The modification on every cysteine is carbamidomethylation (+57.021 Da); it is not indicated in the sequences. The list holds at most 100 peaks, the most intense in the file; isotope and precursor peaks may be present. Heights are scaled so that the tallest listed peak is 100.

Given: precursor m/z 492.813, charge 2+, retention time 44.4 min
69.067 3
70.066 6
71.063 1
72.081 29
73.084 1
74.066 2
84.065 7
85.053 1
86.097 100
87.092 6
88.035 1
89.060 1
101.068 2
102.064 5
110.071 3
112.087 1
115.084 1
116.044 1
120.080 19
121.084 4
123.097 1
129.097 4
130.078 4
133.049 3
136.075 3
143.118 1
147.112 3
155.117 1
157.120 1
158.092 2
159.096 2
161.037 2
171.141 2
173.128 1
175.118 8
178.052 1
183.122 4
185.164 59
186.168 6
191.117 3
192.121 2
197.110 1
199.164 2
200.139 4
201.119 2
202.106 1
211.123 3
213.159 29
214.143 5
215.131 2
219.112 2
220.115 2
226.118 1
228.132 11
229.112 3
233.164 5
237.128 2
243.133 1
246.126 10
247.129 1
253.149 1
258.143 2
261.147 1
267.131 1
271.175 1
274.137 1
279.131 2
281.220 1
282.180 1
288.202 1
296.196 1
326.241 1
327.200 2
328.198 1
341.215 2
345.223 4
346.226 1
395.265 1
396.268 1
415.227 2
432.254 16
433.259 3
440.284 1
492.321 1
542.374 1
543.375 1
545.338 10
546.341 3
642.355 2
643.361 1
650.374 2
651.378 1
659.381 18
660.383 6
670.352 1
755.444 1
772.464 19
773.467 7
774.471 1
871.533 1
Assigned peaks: 72.081: immonium V; 73.084: immonium V isotope; 86.097: immonium L/I; 112.087: immonium R-NH3; 158.092: y1-NH3; 175.118: y1; 185.164: a2; 186.168: a2 isotope; 200.139: internal IN-CO; 213.159: b2; 228.132: internal IN; 258.143: internal ISG; 271.175: y2-NH3; 288.202: y2; 326.241: b3; 327.200: internal VIN; 328.198: y3-NH3; 341.215: internal INI; 345.223: y3; 346.226: y3 isotope; 415.227: y4-NH3; 432.254: y4; 433.259: y4 isotope; 440.284: b4; 545.338: y5; 546.341: y5 isotope; 642.355: y6-NH3; 643.361: y6-NH3 isotope; 659.381: y6; 660.383: y6 isotope; 755.444: y7-NH3; 772.464: y7; 773.467: y7 isotope; 774.471: y7 2nd isotope; 871.533: y8
Interpretation: LVINISGLR
Match probability: 90%
Could also be: VLINISGLR 5%
More than one peptide fits the precursor and some of the fragments.
Mods: none | Chemical formula: C44H81N13O12 | Protein: Potassium voltage-gated channel subfamily A member 6 (Kcna6, Q61923) | Residues whose order the peaks leave open: none

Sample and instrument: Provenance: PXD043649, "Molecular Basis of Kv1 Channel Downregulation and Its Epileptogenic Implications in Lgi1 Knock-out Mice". The material is from Mus musculus. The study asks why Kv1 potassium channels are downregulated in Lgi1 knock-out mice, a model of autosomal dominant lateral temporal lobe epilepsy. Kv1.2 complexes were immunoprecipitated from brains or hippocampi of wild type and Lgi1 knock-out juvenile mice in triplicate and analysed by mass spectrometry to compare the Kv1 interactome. Conditions of this sample: extract: anti-Kv1.2 immunoprecipitate (CHAPS-solubilised). Digestion enzyme: trypsin. Analysis was carried out on Q Exactive.